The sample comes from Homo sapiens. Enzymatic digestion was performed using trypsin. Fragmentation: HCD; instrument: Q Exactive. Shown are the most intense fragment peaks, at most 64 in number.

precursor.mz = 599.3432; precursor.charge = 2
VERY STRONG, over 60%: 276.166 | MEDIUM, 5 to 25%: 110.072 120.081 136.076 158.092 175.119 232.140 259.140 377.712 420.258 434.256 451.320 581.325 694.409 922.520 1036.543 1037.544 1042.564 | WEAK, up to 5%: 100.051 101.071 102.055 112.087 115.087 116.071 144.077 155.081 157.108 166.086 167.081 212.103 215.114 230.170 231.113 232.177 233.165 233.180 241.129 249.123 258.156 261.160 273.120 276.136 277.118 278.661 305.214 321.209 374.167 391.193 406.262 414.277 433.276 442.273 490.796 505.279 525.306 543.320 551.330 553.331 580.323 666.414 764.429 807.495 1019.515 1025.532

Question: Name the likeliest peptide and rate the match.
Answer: [TMTpro]-EFIIDTR (98%)

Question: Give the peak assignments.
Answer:
* 175.119 = y1+
* 276.166 = y2+
* 391.193 = y3+
* 764.429 = y6+
* 434.256 = b1+
* 581.325 = b2+
* 694.409 = b3+
* 807.495 = b4+
* 922.520 = b5+
* 157.108 = y1-H2O+
* 158.092 = y1-NH3+
* 258.156 = y2-H2O+
* 259.140 = y2-NH3+
* 374.167 = y3-NH3+
* 406.262 = a1+
* 553.331 = a2+
* 666.414 = a3+
* 233.165 = int(FI-CO)
* 261.160 = int(FI)
* 102.055 = immonium E
* 112.087 = immonium R-NH3
* 120.081 = immonium F
* 305.214 = cleaved tag